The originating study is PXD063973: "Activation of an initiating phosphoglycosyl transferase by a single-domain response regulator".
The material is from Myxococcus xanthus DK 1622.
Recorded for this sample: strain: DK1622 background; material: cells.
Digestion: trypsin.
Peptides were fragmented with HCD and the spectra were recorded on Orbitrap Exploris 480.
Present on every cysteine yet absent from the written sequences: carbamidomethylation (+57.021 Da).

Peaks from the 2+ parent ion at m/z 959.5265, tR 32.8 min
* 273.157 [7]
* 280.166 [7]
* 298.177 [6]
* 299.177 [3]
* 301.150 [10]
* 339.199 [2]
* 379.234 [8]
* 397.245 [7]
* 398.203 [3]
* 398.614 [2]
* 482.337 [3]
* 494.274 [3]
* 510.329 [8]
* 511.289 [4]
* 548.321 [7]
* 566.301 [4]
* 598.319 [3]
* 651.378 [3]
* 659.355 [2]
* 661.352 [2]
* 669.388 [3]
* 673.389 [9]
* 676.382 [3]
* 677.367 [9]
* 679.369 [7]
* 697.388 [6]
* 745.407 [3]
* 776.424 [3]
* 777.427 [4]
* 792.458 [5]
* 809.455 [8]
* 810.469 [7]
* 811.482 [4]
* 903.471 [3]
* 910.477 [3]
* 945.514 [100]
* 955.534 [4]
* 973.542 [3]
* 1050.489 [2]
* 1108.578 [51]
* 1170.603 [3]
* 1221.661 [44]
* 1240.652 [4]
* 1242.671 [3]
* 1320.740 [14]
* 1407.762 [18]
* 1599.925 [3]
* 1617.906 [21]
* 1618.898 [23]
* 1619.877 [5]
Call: ATGAPLSVLYPATQPLYR (confident, 99%)
PTMs: none | Intensity explained: 85% | Backbone bonds with an ion: 10 of 17 | Protein: Acetyltransferase, GNAT family (MXAN_5851, Q1D035) | Location: 116-133 | Organism: Myxococcus xanthus | Measured neutral mass: 1917.038 Da
Peaks accounted for: 548.321 y4 | 676.382 y5 | 777.427 y6 | 945.514 y8 | 1108.578 y9 | 1221.661 y10 | 1320.740 y11 | 1407.762 y12 | 1617.906 y14 | 809.455 y14^2+ | 301.150 b4 | 398.203 b5 | 511.289 b6 | 598.319 b7 | 697.388 b8 | 810.469 b9 | 973.542 b10 | 1242.671 b13 | 659.355 y5-NH3 | 679.369 b8-H2O | 792.458 b9-H2O | 955.534 b10-H2O | 273.157 a4 | 669.388 a8 | 280.166 int PLS-H2O | 298.177 int PLS | 397.245 int PLSV | 510.329 int PLSVL | 673.389 int PLSVLY | 1618.898 y14 iso1